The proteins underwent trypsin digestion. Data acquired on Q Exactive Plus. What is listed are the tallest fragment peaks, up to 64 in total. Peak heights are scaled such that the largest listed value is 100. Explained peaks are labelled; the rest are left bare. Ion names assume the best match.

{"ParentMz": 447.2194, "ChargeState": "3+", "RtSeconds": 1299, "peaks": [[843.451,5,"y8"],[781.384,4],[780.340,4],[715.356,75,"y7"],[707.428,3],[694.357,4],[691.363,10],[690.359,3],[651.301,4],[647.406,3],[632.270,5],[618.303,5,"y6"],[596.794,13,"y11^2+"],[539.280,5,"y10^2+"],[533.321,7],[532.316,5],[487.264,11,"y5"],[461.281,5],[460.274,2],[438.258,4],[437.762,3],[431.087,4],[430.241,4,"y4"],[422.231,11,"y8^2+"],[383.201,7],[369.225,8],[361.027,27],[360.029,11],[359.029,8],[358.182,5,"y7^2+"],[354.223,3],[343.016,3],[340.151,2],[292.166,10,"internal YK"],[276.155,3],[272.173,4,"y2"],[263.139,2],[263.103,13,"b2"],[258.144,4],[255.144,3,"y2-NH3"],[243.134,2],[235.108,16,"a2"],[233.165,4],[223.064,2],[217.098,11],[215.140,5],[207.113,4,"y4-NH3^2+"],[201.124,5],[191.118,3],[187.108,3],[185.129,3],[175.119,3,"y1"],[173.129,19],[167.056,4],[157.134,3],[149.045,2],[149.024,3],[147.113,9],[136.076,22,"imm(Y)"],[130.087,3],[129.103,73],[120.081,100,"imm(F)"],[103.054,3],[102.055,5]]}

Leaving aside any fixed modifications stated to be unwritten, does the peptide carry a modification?
Modifications to report: none.

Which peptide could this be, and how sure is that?
FDAYKPMGSAPR (0.99)